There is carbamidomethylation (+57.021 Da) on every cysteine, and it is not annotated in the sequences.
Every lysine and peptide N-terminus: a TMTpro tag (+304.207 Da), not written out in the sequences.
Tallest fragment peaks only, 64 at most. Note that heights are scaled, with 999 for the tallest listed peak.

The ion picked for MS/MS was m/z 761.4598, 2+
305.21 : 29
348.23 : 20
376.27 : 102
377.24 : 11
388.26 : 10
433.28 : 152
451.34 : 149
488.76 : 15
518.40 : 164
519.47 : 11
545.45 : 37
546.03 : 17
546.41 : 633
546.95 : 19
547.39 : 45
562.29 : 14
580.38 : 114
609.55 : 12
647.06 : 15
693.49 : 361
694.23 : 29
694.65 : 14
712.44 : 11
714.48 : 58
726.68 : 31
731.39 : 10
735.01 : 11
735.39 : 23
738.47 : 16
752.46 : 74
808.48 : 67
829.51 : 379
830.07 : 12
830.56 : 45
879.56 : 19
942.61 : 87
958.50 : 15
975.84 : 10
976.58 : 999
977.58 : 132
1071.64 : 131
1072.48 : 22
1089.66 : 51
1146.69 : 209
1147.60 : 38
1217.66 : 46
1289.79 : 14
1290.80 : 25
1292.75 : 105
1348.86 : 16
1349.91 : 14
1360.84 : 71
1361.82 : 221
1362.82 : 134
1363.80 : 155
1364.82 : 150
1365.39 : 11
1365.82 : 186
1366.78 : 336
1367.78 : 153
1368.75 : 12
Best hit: AGLPADIEK
Estimated confidence: 0.99
Mods: only the fixed ones | Molecular formula: C56[13C]14H118N12[15N]4O20 | Precursor error: -0.6 ppm | Intensity explained: 66% | Backbone bonds with an ion: 7 of 8 | Source protein: Tellurium resistance protein TerD (KY5_3687, A0A291QB67) | Position in protein: 96-104 | Neutral mass: 1520.905 Da
Fragment matches: 976.58 [y6] | 546.41 [b3] | 829.51 [b6] | 693.49 [y3] | 1146.69 [y8] | 518.40 [a3] | 433.28 [b2] | 451.34 [y1] | 977.58 [y6 13C] | 1071.64 [b8] | 580.38 [y2] | 376.27 [b1] | 942.61 [b7] | 752.46 [parent-H2O 2+] | 808.48 [y4] | 714.48 [b5] | 1089.66 [y7] | 1147.60 [y8 13C] | 545.45 [y7 2+] | 1072.48 [b8 13C] | 348.23 [a1] | 377.24 [b1 13C]

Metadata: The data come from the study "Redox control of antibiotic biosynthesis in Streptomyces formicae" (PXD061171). Sample from Streptomyces formicae. Protease: trypsin. The peptide ions were fragmented by CID; the mass spectrometer was Orbitrap Eclipse. MS2 resolution: low (0.5 m/z tolerance).